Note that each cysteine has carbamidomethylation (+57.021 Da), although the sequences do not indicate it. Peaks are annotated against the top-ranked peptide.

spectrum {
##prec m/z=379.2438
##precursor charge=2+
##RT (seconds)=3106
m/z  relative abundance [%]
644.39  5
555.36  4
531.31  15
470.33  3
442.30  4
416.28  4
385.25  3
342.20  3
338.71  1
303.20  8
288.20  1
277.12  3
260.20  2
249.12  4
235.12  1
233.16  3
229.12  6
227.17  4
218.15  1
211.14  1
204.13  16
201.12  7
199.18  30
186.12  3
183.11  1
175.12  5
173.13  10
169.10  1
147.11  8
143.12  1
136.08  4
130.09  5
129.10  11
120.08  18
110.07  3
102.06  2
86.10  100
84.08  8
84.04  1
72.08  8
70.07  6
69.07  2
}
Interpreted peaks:
y1 147.11
y2 204.13
y3 303.20
y4 416.28
y5 531.31
y6 644.39
b2 227.17
b3 342.20
y1-18 129.10
y1-17 130.09
y2-18 186.12
a2 199.18
internal LD-28 201.12
internal LD 229.12
Imm-V 72.08
Imm-K-17 84.08
Imm-L/I 86.10
Matches: {"LLDLVGK": "likely", "LIDLVGK": "unlikely"}
I/L variants: identical fragment masses.

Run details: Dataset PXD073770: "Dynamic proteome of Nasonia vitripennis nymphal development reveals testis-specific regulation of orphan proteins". Biological source: Nasonia vitripennis. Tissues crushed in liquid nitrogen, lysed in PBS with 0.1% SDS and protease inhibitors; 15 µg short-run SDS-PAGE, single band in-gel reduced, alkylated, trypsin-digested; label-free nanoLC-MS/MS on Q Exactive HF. The sample was digested using trypsin. The instrument was Q Exactive HF.